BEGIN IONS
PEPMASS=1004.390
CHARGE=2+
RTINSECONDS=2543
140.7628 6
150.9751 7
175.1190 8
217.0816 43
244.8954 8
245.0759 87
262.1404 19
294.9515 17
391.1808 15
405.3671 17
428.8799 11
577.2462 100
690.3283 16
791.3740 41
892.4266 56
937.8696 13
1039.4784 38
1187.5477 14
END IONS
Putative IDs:
#1 DEMDDDTM[Oxidation]FTTLGEEDK 0.50
#2 DEM[Oxidation]DDDTMFTTLGEEDK 0.35
Protein: HEAT repeat-containing protein 5B (HEATR5B, Q9P2D3)
Residues: 1220-1236
Observed mass: 2006.765 Da
Ion assignments (first sequence): 262.1404 y2+ +DK; 391.1808 y3+ +E; 577.2462 y5+ +GE; 690.3283 y6+ +L; 791.3740 y7+ +T; 892.4266 y8+ +T; 1039.4784 y9+ +F; 245.0759 b2+ +DE; 937.8696 y16-H2O++; 217.0816 a2+

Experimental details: In terms of species, the sample is from Homo sapiens. Digestion enzyme: trypsin. Dissociation method: HCD.